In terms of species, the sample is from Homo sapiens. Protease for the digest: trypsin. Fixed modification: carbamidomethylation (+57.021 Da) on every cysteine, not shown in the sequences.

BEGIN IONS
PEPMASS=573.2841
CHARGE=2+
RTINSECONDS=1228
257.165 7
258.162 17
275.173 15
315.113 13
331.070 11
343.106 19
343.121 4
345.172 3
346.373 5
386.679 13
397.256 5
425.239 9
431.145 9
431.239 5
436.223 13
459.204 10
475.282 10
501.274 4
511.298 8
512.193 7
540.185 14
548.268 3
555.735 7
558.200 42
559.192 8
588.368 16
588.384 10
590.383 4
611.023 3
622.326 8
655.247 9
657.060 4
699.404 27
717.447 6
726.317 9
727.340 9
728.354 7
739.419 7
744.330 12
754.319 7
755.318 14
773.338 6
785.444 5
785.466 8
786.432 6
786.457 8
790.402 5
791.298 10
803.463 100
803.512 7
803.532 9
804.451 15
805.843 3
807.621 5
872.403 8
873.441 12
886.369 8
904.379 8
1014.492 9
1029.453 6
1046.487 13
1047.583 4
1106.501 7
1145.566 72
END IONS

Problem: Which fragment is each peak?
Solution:
275.173  y2
475.282  y4
588.368  y5
803.463  y7
1046.487  y8
343.106  b2
558.200  b4
699.404  y6-NH3
785.444  y7-H2O
786.432  y7-NH3
1029.453  y8-NH3
540.185  b4-H2O
754.319  b6-H2O
315.113  a2
1145.566  precursor

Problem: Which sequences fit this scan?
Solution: VY(+79.97)SQITVQK
P(correct): 99%
Other possibilities: none

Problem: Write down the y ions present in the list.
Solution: y2, y4, y5, y7 and y8.

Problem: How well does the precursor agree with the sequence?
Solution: The theoretical value, m/z 573.2837, yields a relative error of +0.6 ppm.

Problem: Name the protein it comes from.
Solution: Epidermal growth factor receptor kinase substrate 8 (EPS8, Q12929), residues 773 to 781.

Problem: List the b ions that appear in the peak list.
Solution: b2 and b4.